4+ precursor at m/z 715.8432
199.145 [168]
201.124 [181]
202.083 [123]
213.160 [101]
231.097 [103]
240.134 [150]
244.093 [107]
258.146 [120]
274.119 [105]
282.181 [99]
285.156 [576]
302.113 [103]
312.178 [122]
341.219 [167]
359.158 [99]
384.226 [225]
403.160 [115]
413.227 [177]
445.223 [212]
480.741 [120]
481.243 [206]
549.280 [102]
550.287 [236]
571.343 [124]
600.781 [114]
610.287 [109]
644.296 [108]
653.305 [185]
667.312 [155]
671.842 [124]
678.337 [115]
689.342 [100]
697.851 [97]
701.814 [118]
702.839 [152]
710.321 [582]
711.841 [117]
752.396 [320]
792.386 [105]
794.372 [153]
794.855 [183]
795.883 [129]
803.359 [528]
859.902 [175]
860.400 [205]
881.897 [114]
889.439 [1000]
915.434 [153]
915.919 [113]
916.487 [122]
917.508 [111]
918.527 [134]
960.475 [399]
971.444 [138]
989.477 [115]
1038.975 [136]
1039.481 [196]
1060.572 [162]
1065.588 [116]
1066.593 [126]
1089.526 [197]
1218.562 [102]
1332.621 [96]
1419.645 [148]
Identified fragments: 199.145 -> internal VV; 202.083 -> internal SN; 231.097 -> internal TE; 244.093 -> internal NE; 274.119 -> internal WS; 285.156 -> b3; 302.113 -> internal DW; 312.178 -> y2; 359.158 -> internal TEQ; 384.226 -> b4; 403.160 -> internal DWT; 413.227 -> y3; 445.223 -> y7(2+); 480.741 -> y8(2+); 550.287 -> y4; 600.781 -> y10-18(2+); 678.337 -> y5; 701.814 -> y12-17(2+); 710.321 -> y12(2+); 792.386 -> y6; 794.855 -> y13-17(2+); 803.359 -> y13(2+); 859.902 -> y14(2+); 860.400 -> y14(2+) 13C; 889.439 -> y7; 960.475 -> y8; 1038.975 -> y17(2+); 1039.481 -> y17(2+) 13C; 1089.526 -> y9; 1218.562 -> y10; 1332.621 -> y11; 1419.645 -> y12
Peptide call: GQVVVDWTEQLWSNEEAPNQHTHR
Confidence: 99%
Modified residues: none
Share of listed intensity explained: 61%
Bonds covered: 16 of 23
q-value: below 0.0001
Residues the ladder does not order: G1-V3, V5-W7, T8-Q10, H23-R24

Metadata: Proteins were subjected to digestion with trypsin. Fragmentation technique: HCD.